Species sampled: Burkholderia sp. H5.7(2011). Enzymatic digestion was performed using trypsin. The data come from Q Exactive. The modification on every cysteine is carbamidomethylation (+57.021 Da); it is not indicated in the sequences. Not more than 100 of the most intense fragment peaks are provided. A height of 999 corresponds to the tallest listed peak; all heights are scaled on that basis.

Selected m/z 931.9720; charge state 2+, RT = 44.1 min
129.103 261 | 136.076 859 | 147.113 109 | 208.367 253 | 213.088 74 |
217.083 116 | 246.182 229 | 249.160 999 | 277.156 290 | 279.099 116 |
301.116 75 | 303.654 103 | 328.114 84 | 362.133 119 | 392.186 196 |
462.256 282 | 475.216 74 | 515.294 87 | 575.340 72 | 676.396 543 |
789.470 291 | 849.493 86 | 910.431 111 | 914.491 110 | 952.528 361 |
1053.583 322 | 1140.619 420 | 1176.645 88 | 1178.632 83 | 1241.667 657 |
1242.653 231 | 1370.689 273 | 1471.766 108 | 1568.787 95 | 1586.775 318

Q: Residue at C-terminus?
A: Lysine, i.e. K.

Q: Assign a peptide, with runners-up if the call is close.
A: LYDTETSTYITLTDVK (99%)

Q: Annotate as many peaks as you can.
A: 129.103 -> y1-H2O | 136.076 -> immonium Y | 147.113 -> y1 | 217.083 -> internal DT | 246.182 -> y2 | 249.160 -> a2 | 277.156 -> b2 | 279.099 -> internal YD | 392.186 -> b3 | 462.256 -> y4 | 475.216 -> b4-H2O | 575.340 -> y5 | 676.396 -> y6 | 789.470 -> y7 | 952.528 -> y8 | 1053.583 -> y9 | 1140.619 -> y10 | 1241.667 -> y11 | 1370.689 -> y12 | 1471.766 -> y13 | 1568.787 -> y14-H2O | 1586.775 -> y14

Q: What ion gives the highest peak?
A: The annotation at m/z 249.160 is a2, which stands for the first 2 residues (LY), charge 1+, minus CO.